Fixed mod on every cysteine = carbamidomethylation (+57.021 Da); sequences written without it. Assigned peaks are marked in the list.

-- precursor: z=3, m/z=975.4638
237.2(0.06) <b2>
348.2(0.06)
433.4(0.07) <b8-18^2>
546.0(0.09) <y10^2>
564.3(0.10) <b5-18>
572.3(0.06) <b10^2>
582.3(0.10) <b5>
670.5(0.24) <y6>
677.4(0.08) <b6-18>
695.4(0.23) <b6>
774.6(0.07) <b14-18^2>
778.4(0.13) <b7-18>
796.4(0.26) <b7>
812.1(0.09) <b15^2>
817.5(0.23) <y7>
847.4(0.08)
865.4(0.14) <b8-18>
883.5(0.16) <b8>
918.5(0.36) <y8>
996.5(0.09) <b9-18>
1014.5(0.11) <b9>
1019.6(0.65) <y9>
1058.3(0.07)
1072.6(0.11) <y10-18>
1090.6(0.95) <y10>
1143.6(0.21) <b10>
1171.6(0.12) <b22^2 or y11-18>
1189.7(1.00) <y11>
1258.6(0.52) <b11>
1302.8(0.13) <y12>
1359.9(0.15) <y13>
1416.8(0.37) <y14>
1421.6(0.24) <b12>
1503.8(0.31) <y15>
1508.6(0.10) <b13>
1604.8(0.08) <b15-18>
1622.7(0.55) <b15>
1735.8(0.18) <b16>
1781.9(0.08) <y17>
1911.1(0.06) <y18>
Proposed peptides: {"HVEDTLTSMEDYSGGIVATTFSSHIAR": 0.99}
Mods: none | Formula: C125H194N34O45S | Error: +1.3 ppm | Bonds covered: 18 of 26 | Neutral mass: 2923.370 Da

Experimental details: Recorded for this sample: run type: fraction series; organism: Candidatus Nanohaloarchaeum antarcticus with Halorubrum lacusprofundi (enrichment co-culture); material: cells (whole cell protein extract); extract: SDS-PAGE gel slice, in-gel trypsin digest; fraction: gel slice 52-95 kDa. The protease used was trypsin. Instrument for these spectra: Orbitrap Fusion Lumos. Fragments were measured at unit resolution, so match them within 0.5 m/z.